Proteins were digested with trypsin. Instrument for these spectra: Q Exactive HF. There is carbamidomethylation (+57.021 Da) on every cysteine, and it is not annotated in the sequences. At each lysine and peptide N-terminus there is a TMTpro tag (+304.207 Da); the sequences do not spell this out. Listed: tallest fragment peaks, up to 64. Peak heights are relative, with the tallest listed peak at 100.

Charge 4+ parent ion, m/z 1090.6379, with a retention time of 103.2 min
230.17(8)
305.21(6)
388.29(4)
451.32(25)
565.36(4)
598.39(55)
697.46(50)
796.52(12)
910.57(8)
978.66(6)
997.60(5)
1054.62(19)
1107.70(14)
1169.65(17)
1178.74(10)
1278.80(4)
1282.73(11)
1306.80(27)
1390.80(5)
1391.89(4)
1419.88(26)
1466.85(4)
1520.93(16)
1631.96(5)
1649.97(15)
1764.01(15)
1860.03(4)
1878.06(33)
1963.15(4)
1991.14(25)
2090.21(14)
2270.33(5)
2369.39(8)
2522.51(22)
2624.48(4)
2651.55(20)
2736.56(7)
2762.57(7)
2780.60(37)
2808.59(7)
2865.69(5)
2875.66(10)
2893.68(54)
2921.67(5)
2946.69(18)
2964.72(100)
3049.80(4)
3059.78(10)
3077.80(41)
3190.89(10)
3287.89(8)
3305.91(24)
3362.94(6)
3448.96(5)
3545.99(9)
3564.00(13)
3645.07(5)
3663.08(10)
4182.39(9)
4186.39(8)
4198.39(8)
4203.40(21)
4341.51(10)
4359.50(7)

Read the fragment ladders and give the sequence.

Taking the precursor at m/z 1090.6379 with its charge of 4+, we get a neutral mass of 4358.522 Da.

With water plus a proton (19.018) as the starting point, the y ladder from the C-terminus reads:
y1 451.32: +432.30 = K(+304.21)
y2 598.39: +147.07 = F
y3 697.46: +99.07 = V
y4 796.52: +99.06 = V
y5 910.57: +114.05 = N
y6 997.60: +87.03 = S
y7 1054.62: +57.02 = G
y8 1169.65: +115.03 = D
y9 1282.73: +113.08 = L/I
y11 1466.85: +184.12 = tentatively A + L/I, order unknown
y(n) 2270.33: +803.48 = a gap that this step does not resolve
y(n) 2369.39: +99.06 = V
From the final y ion to the whole peptide (MH+): 1990.14 = a gap that this step does not resolve

b series, reading in from the N-terminus, initial value a proton (1.007):
b(n) 978.66: +977.65 = a gap that this step does not resolve
b(n) 1107.70: +129.04 = E
b(n) 1178.74: +71.04 = A
b(n) 1306.80: +128.06 = Q
b(n) 1419.88: +113.08 = L/I
b(n) 1520.93: +101.05 = T
b(n) 1649.97: +129.04 = E
b(n) 1764.01: +114.04 = N
b(n) 1878.06: +114.05 = N
b(n) 1991.14: +113.08 = L/I
b(n) 2090.21: +99.07 = V
b(n) 2522.51: +432.30 = K(+304.21)
b(n) 2651.55: +129.04 = E
b(n) 2780.60: +129.05 = E
b(n) 2893.68: +113.08 = L/I
b(n) 2964.72: +71.04 = A
b(n) 3077.80: +113.08 = L/I
b(n) 3190.89: +113.09 = L/I
b(n) 3305.91: +115.02 = D
b(n) 3362.94: +57.03 = G
b(n) 3564.00: +201.06 = tentatively N + S, order unknown
b(n) 3663.08: +99.08 = V
What remains between the final b ion and the whole peptide (MH+, less water)? 678.44 = a gap that this step does not resolve

What the steps support is [977.65]EAQLTENNLVKEELALLDGSNVVFK; they leave the rest open. Each L may be isoleucine.

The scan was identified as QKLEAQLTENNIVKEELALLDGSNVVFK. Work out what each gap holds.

(+304.21)-QK(+304.21)L weighs 977.652, for the gap of 977.65.
Its calculated mass is 4358.521 Da, and the precursor gives 4358.522.

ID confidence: 99%
Peaks accounted for:
y1: 451.32
y2: 598.39
y3: 697.46
y4: 796.52
y5: 910.57
y6: 997.60
y7: 1054.62
y8: 1169.65
y9: 1282.73
y11: 1466.85
y15: 2270.33
y16: 2369.39
b3: 978.66
b4: 1107.70
b5: 1178.74
b6: 1306.80
b7: 1419.88
b8: 1520.93
b9: 1649.97
b10: 1764.01
b11: 1878.06
b12: 1991.14
b13: 2090.21
b14: 2522.51
b15: 2651.55
b16: 2780.60
b16 2+: 1390.80
b17: 2893.68
b18: 2964.72
b19: 3077.80
b20: 3190.89
b21: 3305.91
b22: 3362.94
b24: 3564.00
b25: 3663.08
b9-H2O: 1631.96
b11-H2O: 1860.03
b16-H2O: 2762.57
b17-H2O: 2875.66
b18-H2O: 2946.69
b19-H2O: 3059.78
b21-H2O: 3287.89
b24-H2O: 3545.99
b25-H2O: 3645.07
a6: 1278.80
a7: 1391.89
a12: 1963.15
a17: 2865.69
a19: 3049.80
whole tag: 305.21